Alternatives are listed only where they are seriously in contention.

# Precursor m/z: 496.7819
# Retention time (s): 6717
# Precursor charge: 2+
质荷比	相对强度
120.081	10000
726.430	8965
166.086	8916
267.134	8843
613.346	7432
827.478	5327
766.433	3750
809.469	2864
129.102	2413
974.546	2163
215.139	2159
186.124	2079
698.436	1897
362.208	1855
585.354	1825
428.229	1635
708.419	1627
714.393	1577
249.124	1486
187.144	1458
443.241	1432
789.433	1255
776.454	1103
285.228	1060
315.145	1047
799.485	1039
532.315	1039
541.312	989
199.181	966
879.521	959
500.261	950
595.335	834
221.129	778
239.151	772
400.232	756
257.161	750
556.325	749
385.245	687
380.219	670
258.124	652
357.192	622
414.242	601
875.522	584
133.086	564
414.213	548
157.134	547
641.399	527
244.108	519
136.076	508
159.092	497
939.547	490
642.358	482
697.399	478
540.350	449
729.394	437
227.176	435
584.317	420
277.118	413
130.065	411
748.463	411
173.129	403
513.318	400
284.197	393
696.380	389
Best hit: GKAWGILTF, near certain
Formula: C49H73N11O11 | Theoretical neutral mass: 991.5491 Da | Intensity explained: 77% | Backbone bonds with an ion: 7 of 8 | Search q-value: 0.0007 | Measured neutral mass: 991.549 Da
Marked peaks:
166.086	y1
267.134	y2
380.219	y3
186.124	b2
257.161	b3
443.241	b4
500.261	b5
613.346	b6
726.430	b7
827.478	b8
414.242	b8++
249.124	y2-H2O
362.208	y3-H2O
532.315	y5-H2O
789.433	y7-H2O
239.151	b3-H2O
595.335	b6-H2O
708.419	b7-H2O
809.469	b8-H2O
585.354	a6
698.436	a7
799.485	a8
187.144	int. LT-CO
199.181	int. IL-CO
215.139	int. LT
227.176	int. IL
244.108	int. WG
258.124	int. AW
284.197	int. GIL
315.145	int. AWG
357.192	int. WGI
385.245	int. GILT
428.229	int. AWGI
120.081	imm F
159.092	imm W

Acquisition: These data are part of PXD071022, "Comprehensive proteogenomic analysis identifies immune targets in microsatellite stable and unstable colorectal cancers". Species sampled: Homo sapiens. The sample: material: primary tumor tissue (colon); clinical group: colorectal adenocarcinoma; extract: HLA class I peptides (W6/32 immunoprecipitation). The workflow contained no protease digestion step. Data were collected on Orbitrap Ascend.